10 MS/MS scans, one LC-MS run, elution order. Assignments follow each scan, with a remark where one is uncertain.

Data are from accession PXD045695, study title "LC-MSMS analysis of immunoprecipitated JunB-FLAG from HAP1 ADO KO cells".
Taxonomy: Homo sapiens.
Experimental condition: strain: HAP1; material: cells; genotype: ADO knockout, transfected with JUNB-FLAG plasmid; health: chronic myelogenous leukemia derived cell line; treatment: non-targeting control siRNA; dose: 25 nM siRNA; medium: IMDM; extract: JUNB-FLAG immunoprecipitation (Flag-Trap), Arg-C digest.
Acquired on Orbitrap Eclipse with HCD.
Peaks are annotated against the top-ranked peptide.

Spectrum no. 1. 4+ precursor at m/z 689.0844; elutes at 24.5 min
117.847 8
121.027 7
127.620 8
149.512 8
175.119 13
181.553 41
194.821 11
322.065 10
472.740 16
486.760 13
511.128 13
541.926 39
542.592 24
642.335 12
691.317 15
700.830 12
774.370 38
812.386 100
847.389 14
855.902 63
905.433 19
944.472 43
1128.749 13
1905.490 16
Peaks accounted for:
y1: 175.119
b9 2+: 472.740
y13 3+: 541.926
y11-NH3 2+: 691.317
b7: 774.370
y13 2+: 812.386
y14-NH3 2+: 847.389
y14 2+: 855.902
y15 2+: 905.433
b9: 944.472
Possible identities:
1) TDVKSQDVAVSPQQQQC(cam)SKSYVDR 0.60

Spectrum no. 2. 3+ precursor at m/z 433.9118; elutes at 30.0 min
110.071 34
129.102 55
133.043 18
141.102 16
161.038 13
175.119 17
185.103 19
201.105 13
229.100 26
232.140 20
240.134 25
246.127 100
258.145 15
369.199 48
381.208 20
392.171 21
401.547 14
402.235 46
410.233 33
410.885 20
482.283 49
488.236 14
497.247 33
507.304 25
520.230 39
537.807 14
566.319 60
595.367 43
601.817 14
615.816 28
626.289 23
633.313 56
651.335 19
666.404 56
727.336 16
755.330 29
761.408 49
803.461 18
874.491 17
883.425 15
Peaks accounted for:
immonium C(cam): 133.043
a2: 141.102
y1: 175.119
internal GSL-H2O: 240.134
internal GSL: 258.145
y6 2+: 381.208
y3: 392.171
y11 3+: 410.233
y4: 520.230
y9 2+: 537.807
y10 2+: 566.319
y5: 633.313
y6: 761.408
y7: 874.491
Possible identities:
1) APGSLIKLQGC(cam)R 0.99
Bonds covered: 9 of 11
Likely also present: C(cam)LPRQDEEKPLHALLHGR (5+), giving y2 232.140, y3 369.199, y4 482.283, y5 595.367, y6 666.404, y7 803.461

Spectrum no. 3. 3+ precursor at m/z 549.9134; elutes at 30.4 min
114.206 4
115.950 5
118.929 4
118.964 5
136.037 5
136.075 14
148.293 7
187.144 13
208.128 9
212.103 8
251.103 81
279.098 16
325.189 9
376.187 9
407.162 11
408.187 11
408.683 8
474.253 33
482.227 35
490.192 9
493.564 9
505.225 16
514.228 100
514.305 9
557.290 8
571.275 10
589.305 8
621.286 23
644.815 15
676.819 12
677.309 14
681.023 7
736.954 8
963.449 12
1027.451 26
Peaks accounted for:
immonium Y: 136.075
a2: 251.103
b2: 279.098
y7-CH4SO 2+: 376.187
b3: 407.162
y7 2+: 408.187
y4: 474.253
b4-H2O: 490.192
b9-H2O 2+: 505.225
b9 2+: 514.228
y5-CH4SO: 557.290
b5: 621.286
y9-CH4SO: 963.449
b9: 1027.451
Possible identities:
1) DYQTLPDGHM(ox)PAMR 0.85
Bonds covered: 6 of 13

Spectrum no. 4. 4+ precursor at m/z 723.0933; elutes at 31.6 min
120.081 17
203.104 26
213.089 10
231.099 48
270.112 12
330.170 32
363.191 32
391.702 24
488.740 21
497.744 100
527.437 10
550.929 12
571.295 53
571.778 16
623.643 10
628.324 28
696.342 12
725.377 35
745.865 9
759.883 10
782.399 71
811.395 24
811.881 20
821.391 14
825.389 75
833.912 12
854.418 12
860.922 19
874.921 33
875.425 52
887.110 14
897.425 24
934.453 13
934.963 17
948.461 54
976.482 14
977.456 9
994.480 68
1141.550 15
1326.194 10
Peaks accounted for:
immonium F: 120.081
a2: 203.104
b2-H2O: 213.089
b2: 231.099
internal PDG: 270.112
b3: 330.170
y7 2+: 363.191
y8 2+: 391.702
y10-H2O 2+: 488.740
y10 2+: 497.744
y5: 571.295
y6: 628.324
y7: 725.377
y8: 782.399
b14 2+: 825.389
y16-H2O 2+: 833.912
b15 2+: 874.921
b15 2+ isotope: 875.425
y24 3+: 887.110
y9: 897.425
y18-NH3 2+: 934.453
y18-NH3 2+ isotope: 934.963
b16 2+: 948.461
y10-H2O: 976.482
y10-NH3: 977.456
y10: 994.480
y11: 1141.550
Possible identities:
1) TEVVC(cam)KQC(cam)EAHLGHVFPDGPGPNGQR 0.90
Bonds covered: 10 of 25

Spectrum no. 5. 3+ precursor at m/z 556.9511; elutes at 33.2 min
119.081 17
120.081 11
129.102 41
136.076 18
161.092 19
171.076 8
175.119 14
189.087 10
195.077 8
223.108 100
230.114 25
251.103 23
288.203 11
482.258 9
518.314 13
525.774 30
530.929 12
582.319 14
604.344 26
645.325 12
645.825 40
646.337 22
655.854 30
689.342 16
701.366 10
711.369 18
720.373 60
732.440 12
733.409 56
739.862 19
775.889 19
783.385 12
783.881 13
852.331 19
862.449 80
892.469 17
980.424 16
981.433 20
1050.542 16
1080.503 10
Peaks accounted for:
immonium F: 120.081
y1: 175.119
b2: 230.114
y8 2+: 482.258
y9 2+: 525.774
y10 2+: 582.319
y5: 604.344
y11 2+: 655.854
y12-H2O 2+: 711.369
y12 2+: 720.373
y6: 732.440
y13-NH3 2+: 775.889
y7: 892.469
y9: 1050.542
Possible identities:
1) TQEFLSAC(cam)KSLQTR 0.99
Bonds covered: 9 of 13

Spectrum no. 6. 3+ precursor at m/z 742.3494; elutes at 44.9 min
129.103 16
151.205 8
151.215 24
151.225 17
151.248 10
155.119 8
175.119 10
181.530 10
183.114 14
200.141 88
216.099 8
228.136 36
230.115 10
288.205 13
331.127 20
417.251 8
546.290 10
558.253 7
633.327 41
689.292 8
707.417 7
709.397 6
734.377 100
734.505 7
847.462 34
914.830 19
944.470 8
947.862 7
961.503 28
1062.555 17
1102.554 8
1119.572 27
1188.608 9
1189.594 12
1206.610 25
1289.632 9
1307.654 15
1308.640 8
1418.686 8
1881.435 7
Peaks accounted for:
y1: 175.119
a2: 200.141
internal SQ: 216.099
b2: 228.136
internal TQ: 230.115
y2: 288.205
internal SQD: 331.127
y3: 417.251
y4: 546.290
b5: 558.253
y5: 633.327
b6: 689.292
y6: 734.377
y7: 847.462
y8-NH3: 944.470
y8: 961.503
y9: 1062.555
y10-NH3: 1102.554
y10: 1119.572
y11-H2O: 1188.608
y11-NH3: 1189.594
y11: 1206.610
y12-H2O: 1289.632
y12: 1307.654
y13-NH3: 1418.686
Possible identities:
1) NISQDMTQTSGTNLTSEELR 0.99
Bonds covered: 15 of 19

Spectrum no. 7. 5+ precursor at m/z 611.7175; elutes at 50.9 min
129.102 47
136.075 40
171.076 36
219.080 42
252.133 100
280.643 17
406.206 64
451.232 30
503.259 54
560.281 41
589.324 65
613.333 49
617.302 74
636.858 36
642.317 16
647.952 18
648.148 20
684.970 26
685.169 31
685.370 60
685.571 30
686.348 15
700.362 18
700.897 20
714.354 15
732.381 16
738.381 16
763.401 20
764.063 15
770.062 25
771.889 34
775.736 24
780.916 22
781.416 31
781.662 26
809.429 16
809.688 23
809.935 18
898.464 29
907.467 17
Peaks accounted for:
immonium Y: 136.075
y5 2+: 252.133
y6 2+: 280.643
y4: 406.206
b4: 451.232
y5: 503.259
y6: 560.281
y7: 617.302
y14-H2O 2+: 685.370
b20 3+: 775.736
b15 2+: 898.464
Possible identities:
1) AELHPVELKPFQDYQKLSSNLGGPGSSR 0.90
Bonds covered: 7 of 27

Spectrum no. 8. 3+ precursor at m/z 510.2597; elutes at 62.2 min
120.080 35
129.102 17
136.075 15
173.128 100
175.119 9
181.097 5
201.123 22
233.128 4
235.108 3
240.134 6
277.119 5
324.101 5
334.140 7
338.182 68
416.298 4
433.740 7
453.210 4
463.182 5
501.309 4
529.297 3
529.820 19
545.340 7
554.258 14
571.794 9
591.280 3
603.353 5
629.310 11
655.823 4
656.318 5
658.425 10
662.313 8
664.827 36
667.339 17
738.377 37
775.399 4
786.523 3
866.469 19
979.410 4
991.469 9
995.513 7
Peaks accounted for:
immonium F: 120.080
immonium Y: 136.075
a2: 173.128
y1: 175.119
b2: 201.123
internal FE: 277.119
internal ADF: 334.140
y2: 338.182
y7 2+: 433.740
y3: 453.210
internal ADFE: 463.182
y4: 554.258
y9 2+: 571.794
y10 2+: 629.310
y11-H2O 2+: 655.823
y11-NH3 2+: 656.318
y11 2+: 664.827
y5: 667.339
y6: 738.377
y7: 866.469
y8: 995.513
Possible identities:
1) SLADFEKALTDYR 0.99
Bonds covered: 11 of 12

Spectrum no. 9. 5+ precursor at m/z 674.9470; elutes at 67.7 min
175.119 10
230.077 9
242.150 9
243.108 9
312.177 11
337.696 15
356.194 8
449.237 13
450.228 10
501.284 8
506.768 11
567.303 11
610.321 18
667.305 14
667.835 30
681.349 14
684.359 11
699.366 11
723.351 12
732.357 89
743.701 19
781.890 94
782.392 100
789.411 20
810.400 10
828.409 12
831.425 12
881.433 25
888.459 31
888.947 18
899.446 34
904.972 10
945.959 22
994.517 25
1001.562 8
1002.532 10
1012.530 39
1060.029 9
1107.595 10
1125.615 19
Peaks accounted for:
y1: 175.119
internal DN: 230.077
internal IQ: 242.150
internal QN: 243.108
y2: 312.177
y5 2+: 337.696
internal IQN: 356.194
y3: 449.237
b8 2+: 450.228
y8 2+: 501.284
b9 2+: 506.768
y10 2+: 610.321
y11 2+: 667.835
b6-H2O: 681.349
b12 2+: 684.359
b6: 699.366
y12-H2O 2+: 723.351
y12 2+: 732.357
y13 2+: 781.890
y13 2+ isotope: 782.392
y6: 789.411
b7-H2O: 810.400
b7: 828.409
y14 2+: 831.425
b8-H2O: 881.433
b8: 899.446
b16 2+: 904.972
y16 2+: 945.959
b9-H2O: 994.517
y8: 1001.562
b9: 1012.530
b10-H2O: 1107.595
b10: 1125.615
Possible identities:
1) EAQKELEALIQNLDNVVEDSMLVDPKHHR 0.99
Bonds covered: 18 of 28

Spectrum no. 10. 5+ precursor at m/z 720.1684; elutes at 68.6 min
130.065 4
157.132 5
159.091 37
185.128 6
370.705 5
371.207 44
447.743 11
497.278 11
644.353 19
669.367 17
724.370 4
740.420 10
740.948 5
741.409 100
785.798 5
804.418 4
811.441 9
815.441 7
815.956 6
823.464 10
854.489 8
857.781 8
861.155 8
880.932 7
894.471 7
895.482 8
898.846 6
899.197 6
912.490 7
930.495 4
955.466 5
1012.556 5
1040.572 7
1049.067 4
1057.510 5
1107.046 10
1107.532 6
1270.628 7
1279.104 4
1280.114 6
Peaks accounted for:
immonium W: 159.091
b8 2+: 370.705
y6 2+: 371.207
b10-H2O 2+: 447.743
b11-H2O 2+: 497.278
y5: 644.353
b7: 669.367
y6-NH3: 724.370
y6: 741.409
b9: 811.441
y7: 854.489
b10-H2O: 894.471
b10-H2O isotope: 895.482
b10: 912.490
y15 2+: 955.466
y8: 1040.572
b20 2+: 1057.510
b21 2+: 1107.046
b24 2+: 1279.104
Possible identities:
1) VRGADVAAATVLTFLDSHC(cam)EVNTEWLPPMLQR 0.90
Bonds covered: 11 of 31